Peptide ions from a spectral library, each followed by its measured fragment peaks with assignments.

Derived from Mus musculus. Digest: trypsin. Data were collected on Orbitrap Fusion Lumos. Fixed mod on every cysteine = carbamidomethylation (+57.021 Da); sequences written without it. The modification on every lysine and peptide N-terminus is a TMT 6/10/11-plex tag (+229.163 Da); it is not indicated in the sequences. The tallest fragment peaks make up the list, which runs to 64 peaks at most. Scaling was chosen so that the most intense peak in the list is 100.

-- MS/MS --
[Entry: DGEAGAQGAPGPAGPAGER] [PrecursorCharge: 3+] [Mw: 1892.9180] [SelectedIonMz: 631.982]
136.076, 8
141.102, 6 (internal-AP-CO)
155.082, 25 (internal-PG)
158.093, 15 (y1-NH3)
167.093, 8
169.097, 8 (internal-AP)
175.119, 39 (y1)
178.302, 9
226.119, 6 (internal-GAP)
230.170, 29 (intact tag)
240.098, 10
241.155, 18
257.125, 6 (internal-GAQ)
262.151, 6
269.150, 17
288.203, 6
301.653, 10
307.695, 10
323.172, 12 (internal-APGP)
330.164, 13
345.198, 9 (b1)
347.216, 7
356.221, 6
365.683, 9
376.276, 33
377.696, 12 (y8++)
404.748, 21
424.255, 6
433.258, 8
449.216, 6
451.232, 6 (internal-PAGPAG)
455.214, 11
458.222, 23
477.323, 27
503.266, 7 (a3)
529.273, 28 (y5)
531.261, 35 (b3)
558.308, 8
579.323, 7
586.294, 34 (y6)
599.818, 7
600.321, 8
602.299, 21 (b4)
614.383, 22
641.310, 13 (b5-H2O)
657.331, 20 (y7)
659.320, 99 (b5)
670.359, 8
687.349, 7
702.363, 17 (a6)
711.435, 30
730.357, 62 (b6)
754.383, 18 (y8)
811.406, 32 (y9)
858.413, 13 (b7)
865.508, 8
891.431, 10 (y10-NH3)
908.458, 100 (y10)
915.436, 27 (b8)
919.407, 9
958.477, 7
1036.514, 11 (y12)
1105.579, 7
1106.500, 7
Confidence: 99%

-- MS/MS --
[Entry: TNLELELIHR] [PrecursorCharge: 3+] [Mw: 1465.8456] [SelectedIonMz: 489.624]
120.081, 27
158.093, 4 (y1-NH3)
164.119, 4
166.061, 11
173.150, 4
175.119, 24 (y1)
176.160, 5
209.140, 19
215.139, 5
220.108, 7
230.171, 58 (intact tag)
233.165, 6
237.135, 19
243.134, 6
244.164, 4
248.181, 7
252.146, 5
295.152, 7 (y2-NH3)
306.706, 19
312.179, 10 (y2)
313.644, 7
315.183, 7
327.642, 7
331.219, 12 (b1)
357.727, 15
359.214, 7
375.274, 5
376.277, 100
417.266, 5 (a2)
422.249, 21
425.263, 13 (y3)
436.246, 59
445.262, 47 (b2)
474.342, 5
475.345, 68
495.783, 21
498.288, 4
509.780, 34
530.351, 16 (a3)
538.347, 16 (y4)
552.325, 5
558.346, 24 (b3)
566.323, 10
574.836, 4
587.844, 8
612.332, 15
612.405, 8
623.335, 6
623.836, 90
659.394, 9 (a4)
667.390, 14 (y5)
687.389, 34 (b4)
725.415, 6
780.474, 11 (y6)
800.472, 5 (b5)
843.490, 6
854.457, 12
871.484, 23
929.514, 4 (b6)
990.558, 7
1001.527, 4
1018.552, 10
1089.537, 4
1246.663, 15
Confidence: 99%

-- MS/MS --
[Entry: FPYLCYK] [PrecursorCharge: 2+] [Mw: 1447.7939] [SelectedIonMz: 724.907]
120.081, 4 (imm. F)
136.076, 5 (imm. Y)
159.092, 3
173.150, 4
175.157, 3
176.160, 5
186.154, 4
188.160, 7
229.168, 3
229.187, 2
230.171, 100 (intact tag)
233.129, 12 (internal-PY-CO)
248.182, 10
261.124, 12 (internal-PY)
274.123, 2 (internal-LC)
296.107, 1
348.242, 1
349.245, 29 (a1)
374.209, 5 (internal-PYL)
376.277, 17 (y1)
377.240, 25 (b1)
421.156, 1
437.187, 1 (internal-YLC)
443.230, 2
474.293, 3 (b2)
506.245, 2
534.240, 3 (internal-PYLC)
539.341, 12 (y2)
542.245, 1
608.362, 1
609.362, 5 (a3)
637.357, 7 (b3)
669.309, 1
681.344, 1
682.346, 1 (y3-NH3)
699.372, 19 (y3)
722.446, 3 (a4)
750.442, 4 (b4)
812.456, 11 (y4)
819.462, 1
828.411, 1
843.410, 1
882.477, 2 (a5)
910.472, 2 (b5)
914.447, 1
915.446, 2
918.454, 1
975.520, 5 (y5)
1072.572, 20 (y6)
1219.641, 2
1290.678, 1
1291.679, 4
1294.686, 2
Confidence: 99%